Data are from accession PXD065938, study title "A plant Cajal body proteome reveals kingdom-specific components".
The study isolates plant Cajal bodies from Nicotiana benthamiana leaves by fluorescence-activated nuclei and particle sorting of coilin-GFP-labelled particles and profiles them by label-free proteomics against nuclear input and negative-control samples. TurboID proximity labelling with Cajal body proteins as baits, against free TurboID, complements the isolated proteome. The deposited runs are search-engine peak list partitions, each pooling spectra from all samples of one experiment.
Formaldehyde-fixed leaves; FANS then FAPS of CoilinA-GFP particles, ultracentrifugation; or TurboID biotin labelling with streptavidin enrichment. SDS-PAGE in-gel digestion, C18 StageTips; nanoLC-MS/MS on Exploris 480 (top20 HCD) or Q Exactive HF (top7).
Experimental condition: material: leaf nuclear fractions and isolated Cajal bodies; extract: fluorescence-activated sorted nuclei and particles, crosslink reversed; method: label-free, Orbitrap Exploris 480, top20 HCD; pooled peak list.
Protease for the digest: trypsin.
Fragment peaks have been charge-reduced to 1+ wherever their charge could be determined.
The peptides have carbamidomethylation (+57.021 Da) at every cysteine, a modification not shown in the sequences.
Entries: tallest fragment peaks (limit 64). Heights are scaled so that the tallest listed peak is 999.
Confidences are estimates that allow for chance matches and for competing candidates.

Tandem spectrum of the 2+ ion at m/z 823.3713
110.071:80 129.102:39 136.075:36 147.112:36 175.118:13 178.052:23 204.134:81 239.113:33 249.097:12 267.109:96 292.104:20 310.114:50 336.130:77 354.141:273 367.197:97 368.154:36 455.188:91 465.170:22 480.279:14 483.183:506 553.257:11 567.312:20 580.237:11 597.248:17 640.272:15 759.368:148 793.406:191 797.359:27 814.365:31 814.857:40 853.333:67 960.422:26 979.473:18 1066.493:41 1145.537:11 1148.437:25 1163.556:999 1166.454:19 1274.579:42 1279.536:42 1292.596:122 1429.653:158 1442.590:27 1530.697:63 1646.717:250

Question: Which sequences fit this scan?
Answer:
  DTHEPSGEPESLYGK [near certain]

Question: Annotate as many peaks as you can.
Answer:
mz,ion
147.112,y1
204.134,y2
367.197,y3
480.279,y4
567.312,y5
793.406,y7
979.473,y9
1066.493,y10
1163.556,y11
1292.596,y12
1429.653,y13
1530.697,y14
354.141,b3
483.183,b4
580.237,b5
853.333,b8
1166.454,b11
1279.536,b12
640.272,b12 2+
1442.590,b13
129.102,y1-H2O
1145.537,y11-H2O
1274.579,y12-H2O
336.130,b3-H2O
465.170,b4-H2O
1148.437,b11-H2O
455.188,a4
814.365,precursor-H2O 2+
814.857,precursor-NH3 2+
239.113,int. TH
249.097,int. HE-H2O
267.109,int. HE
368.154,int. THE
597.248,int. PSGEPE
110.071,imm H
136.075,imm Y

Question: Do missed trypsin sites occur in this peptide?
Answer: Missed sites: 0.

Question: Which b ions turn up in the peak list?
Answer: b3, b4, b5, b8, b11, b12 and b13.

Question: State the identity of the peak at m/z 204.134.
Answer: The peak at m/z 204.134 belongs to y2, i.e. the last 2 residues (GK), charge 1+.